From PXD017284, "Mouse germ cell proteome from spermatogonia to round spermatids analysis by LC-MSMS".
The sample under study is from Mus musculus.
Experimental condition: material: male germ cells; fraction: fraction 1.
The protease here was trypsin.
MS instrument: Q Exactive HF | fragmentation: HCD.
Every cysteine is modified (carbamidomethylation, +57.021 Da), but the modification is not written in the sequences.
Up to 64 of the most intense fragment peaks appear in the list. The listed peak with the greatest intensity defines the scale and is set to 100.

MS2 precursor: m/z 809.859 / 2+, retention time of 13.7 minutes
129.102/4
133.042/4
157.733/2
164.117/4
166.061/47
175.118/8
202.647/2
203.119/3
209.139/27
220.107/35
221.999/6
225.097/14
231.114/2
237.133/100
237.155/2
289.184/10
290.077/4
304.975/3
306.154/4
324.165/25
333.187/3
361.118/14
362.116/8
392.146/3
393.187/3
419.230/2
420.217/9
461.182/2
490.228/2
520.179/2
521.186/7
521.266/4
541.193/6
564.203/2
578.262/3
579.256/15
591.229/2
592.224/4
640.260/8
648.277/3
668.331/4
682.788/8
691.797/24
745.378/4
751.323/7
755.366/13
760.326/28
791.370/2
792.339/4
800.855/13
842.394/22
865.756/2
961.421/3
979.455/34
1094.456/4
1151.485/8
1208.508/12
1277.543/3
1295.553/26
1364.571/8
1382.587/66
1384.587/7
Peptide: VHSSGGDHSSFTSGTR
Estimated confidence: 99%
Mods: none
Formula: C65H99N23O26
Calculated monoisotopic mass: 1617.7132 Da
Backbone bonds with an ion: 12 of 15
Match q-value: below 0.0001
From protein: Zinc finger protein 318 (Znf318, Q99PP2)
Neutral mass: 1617.703 Da
Order taken from the database: G5-D7, G14-T15
Peak labels:
175.118	y1
209.139	a2
225.097	int(HS)
237.133	b2
306.154	b3-H2O
324.165	b3
333.187	y3
393.187	b4-H2O
420.217	y4
490.228	y9++
521.266	y5
640.260	b7
648.277	y13++
668.331	y6
682.788	y14-H2O++
691.797	y14++
751.323	y15-H2O++
755.366	y7
760.326	y15++
800.855	parent-H2O++
842.394	y8
979.455	y9
1208.508	y12
1277.543	y13-H2O
1295.553	y13
1364.571	y14-H2O
1382.587	y14